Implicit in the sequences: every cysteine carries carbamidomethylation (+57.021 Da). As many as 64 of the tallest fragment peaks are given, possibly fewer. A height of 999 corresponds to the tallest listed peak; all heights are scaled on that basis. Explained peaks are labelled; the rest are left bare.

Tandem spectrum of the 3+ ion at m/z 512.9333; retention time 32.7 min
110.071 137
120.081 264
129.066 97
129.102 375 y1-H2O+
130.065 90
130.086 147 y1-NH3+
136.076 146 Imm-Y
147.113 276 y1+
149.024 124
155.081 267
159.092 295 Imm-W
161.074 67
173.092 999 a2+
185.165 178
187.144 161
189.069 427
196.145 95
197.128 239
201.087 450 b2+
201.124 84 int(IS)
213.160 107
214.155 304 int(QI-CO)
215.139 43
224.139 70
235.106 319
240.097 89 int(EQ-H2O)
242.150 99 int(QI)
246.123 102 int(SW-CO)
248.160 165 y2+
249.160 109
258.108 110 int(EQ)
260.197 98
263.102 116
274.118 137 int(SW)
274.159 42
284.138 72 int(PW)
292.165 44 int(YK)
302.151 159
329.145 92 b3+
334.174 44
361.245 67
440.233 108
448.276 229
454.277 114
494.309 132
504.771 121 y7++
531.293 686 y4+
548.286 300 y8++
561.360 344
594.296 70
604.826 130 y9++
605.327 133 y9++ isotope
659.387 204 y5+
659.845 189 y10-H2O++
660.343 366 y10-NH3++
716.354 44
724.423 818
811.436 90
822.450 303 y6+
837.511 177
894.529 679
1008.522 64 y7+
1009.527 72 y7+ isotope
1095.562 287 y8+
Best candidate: AEQISWYKPWTK
Est. probability: 0.99
Calculated monoisotopic mass: 1535.7773 Da
Explained intensity: 53%
Protein: Acyl-CoA synthetase short-chain family member 3, mitochondrial (ACSS3, Q9H6R3)
Taxon: Homo sapiens
Neutral mass: 1535.778 Da

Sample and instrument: Sample origin: Homo sapiens. Fragmented using HCD.